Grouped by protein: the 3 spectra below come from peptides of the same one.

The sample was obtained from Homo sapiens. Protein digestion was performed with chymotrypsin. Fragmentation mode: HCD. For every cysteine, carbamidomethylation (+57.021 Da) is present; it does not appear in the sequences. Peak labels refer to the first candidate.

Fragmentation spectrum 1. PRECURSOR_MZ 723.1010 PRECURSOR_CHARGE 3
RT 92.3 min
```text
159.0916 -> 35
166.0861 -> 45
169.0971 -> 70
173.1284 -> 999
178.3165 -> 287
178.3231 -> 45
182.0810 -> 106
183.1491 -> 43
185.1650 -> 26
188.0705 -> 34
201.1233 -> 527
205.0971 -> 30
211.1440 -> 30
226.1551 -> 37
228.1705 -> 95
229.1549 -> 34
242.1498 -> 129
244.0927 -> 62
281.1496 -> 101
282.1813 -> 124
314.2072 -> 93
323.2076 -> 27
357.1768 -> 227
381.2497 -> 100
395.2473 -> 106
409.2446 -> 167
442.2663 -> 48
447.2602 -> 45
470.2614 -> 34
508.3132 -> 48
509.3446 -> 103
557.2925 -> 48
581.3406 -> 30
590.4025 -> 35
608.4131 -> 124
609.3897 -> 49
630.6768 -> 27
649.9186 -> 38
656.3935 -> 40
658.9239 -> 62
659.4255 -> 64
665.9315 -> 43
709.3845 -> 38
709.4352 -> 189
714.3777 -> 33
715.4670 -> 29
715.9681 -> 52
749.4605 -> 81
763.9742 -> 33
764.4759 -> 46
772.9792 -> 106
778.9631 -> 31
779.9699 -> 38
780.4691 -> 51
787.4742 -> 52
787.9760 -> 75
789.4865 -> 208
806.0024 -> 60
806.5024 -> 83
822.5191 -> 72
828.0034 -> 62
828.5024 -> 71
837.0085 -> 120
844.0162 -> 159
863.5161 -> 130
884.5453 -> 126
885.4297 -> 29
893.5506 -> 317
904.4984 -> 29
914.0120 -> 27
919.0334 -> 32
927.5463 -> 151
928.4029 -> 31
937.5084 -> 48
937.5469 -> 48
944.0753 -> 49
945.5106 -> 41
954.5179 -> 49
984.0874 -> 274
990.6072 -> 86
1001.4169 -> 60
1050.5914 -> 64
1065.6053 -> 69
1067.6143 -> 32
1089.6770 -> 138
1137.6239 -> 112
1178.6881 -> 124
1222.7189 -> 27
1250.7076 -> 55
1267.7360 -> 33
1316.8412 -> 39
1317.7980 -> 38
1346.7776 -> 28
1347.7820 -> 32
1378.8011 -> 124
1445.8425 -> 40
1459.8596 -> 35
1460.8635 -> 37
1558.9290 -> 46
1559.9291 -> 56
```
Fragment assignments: 182.08 y1 +Y, 281.15 y2 +V, 409.24 y3 +K, 508.31 y4 +V, 789.49 y7 +PAI, 395.25 y7^2, 749.46 y13^2, 806.00 y14^2 +I, 863.52 y15^2 +D, 927.55 y16^2 +Q, 984.09 y17^2 +L, 656.39 y17^3, 201.12 b2 +TV, 314.21 b3 +L, 442.27 b4 +Q, 557.29 b5 +D, 1137.62 b10, 1250.71 b11 +L, 1378.80 b12 +K, 944.08 b17^2, 919.03 y16-NH3^2, 173.13 a2, 1222.72 a11, 169.10 internal PA, 183.15 internal IP-CO, 211.14 internal IP, 226.16 internal KP, 228.17 internal VK, 242.15 internal LQ, 244.09 internal QD, 282.18 internal PAI, 357.18 internal LQD, 381.25 internal PAIV, 470.26 internal LQDI, 509.34 internal PAIVK, 581.34 internal PVRDL, 608.41 internal PAIVKV, 709.44 internal PVRDLK, 806.50 y14^2 iso1
Hits:
1) TVLQDIPVRDLKPAIVKVY | 0.99

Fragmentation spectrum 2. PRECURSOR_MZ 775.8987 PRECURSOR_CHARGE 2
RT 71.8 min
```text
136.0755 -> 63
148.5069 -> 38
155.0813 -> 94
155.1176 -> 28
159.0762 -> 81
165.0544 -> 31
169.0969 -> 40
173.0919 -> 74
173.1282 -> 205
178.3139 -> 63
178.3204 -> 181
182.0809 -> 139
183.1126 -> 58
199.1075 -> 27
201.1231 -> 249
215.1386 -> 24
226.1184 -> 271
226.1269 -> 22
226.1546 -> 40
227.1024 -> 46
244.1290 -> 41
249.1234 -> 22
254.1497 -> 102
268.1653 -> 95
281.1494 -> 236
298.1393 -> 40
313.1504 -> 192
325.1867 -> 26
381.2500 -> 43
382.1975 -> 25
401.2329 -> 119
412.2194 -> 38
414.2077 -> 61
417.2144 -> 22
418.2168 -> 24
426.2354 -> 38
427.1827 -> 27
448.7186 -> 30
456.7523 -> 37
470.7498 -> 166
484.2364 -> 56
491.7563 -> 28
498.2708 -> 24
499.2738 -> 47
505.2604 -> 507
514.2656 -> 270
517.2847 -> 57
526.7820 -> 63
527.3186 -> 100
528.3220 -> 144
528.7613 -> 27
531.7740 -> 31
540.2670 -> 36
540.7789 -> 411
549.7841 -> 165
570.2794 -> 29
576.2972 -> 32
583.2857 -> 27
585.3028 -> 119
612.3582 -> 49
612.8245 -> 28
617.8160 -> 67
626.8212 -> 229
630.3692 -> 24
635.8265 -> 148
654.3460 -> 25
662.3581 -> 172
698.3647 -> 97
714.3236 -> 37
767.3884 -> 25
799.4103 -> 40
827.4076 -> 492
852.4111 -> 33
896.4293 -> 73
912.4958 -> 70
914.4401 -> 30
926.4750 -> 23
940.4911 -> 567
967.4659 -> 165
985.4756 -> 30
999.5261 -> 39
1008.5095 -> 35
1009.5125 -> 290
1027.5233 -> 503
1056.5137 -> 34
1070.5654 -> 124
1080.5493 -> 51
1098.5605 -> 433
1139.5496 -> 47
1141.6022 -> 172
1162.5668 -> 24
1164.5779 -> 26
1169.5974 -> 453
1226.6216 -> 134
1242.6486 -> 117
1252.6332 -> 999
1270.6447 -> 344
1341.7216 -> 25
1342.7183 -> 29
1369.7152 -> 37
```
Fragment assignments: 182.08 y1 +Y, 281.15 y2 +V, 382.20 y3 +T, 401.23 b3 +LMR, 698.36 b6 +PEA, 827.41 b7 +E, 414.21 b7^2, 940.49 b8 +L, 470.75 b8^2, 1027.52 b9 +S, 514.27 b9^2, 1098.56 b10 +A, 549.78 b10^2, 1169.60 b11 +A, 585.30 b11^2, 1270.64 b12 +T, 635.83 b12^2, 1369.72 b13 +V, 1009.51 b9-H2O, 505.26 b9-H2O^2, 1080.55 b10-H2O, 540.78 b10-H2O^2, 576.30 b11-H2O^2, 1252.63 b12-H2O, 626.82 b12-H2O^2, 799.41 a7, 912.50 a8, 999.53 a9, 1070.57 a10, 1141.60 a11, 1242.65 a12, 1341.72 a13, 767.39 precursor-NH3^2, 155.08 internal AT-H2O, 159.08 internal SA, 173.09 internal AT, 173.13 internal LS-CO, 183.11 internal LS-H2O, 199.11 internal PE-CO, 201.12 internal LS, 226.12 internal AAT-H2O, 227.10 internal PE, 244.13 internal AAT, 298.14 internal PEA, 427.18 internal PEAE, 540.27 internal PEAEL, 136.08 imm Y, 1342.72 a13 iso1
Hits:
1) LMRPEAELSAATVY | 0.99

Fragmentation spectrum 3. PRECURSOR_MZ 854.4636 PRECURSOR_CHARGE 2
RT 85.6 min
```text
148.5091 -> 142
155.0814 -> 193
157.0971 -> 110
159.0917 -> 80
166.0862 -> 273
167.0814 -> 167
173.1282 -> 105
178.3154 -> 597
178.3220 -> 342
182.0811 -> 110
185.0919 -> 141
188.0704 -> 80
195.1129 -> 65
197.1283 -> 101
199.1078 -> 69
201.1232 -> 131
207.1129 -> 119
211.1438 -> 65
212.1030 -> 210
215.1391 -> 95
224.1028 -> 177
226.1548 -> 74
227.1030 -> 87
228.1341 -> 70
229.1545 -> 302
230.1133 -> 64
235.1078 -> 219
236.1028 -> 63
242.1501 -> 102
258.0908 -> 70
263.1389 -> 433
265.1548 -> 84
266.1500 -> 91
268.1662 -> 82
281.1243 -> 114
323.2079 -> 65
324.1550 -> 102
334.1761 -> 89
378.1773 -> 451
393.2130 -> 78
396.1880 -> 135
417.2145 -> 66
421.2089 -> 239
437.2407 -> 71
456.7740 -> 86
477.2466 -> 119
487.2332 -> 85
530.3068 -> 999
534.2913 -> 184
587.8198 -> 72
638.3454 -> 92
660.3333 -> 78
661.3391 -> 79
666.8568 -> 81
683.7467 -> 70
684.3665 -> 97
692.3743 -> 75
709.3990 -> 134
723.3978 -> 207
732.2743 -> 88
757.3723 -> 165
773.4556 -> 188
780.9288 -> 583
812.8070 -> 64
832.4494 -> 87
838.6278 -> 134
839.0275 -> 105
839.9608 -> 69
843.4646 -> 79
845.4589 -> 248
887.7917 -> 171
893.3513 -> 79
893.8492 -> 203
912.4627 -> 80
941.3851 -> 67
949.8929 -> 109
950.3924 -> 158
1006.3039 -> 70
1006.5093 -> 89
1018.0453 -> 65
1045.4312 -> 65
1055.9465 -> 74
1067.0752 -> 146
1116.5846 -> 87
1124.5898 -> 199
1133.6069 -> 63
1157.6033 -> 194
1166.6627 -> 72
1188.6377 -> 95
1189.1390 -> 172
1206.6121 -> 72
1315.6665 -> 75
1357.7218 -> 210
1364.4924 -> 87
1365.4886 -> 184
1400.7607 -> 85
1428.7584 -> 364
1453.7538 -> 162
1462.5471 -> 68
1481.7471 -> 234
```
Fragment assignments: 166.09 y1 +F, 263.14 y2 +P, 530.31 y9^2, 587.82 y10^2 +D, 235.11 b2 +SF, 334.18 b3 +V, 534.29 b5 +TV, 638.35 b11^2, 666.86 b12^2 +G, 723.40 b13^2 +I, 1157.60 y10-NH3, 1357.72 y12-NH3, 417.21 b4-H2O, 1315.67 b12-NH3, 1428.76 b13-NH3, 207.11 a2, 845.46 precursor-H2O^2, 268.17 internal GIP
Hits:
1) SFVTVDSNLRRGIPF | 0.99

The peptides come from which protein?
Alpha-2-macroglobulin (A2M, Q7SIH1, Bos taurus).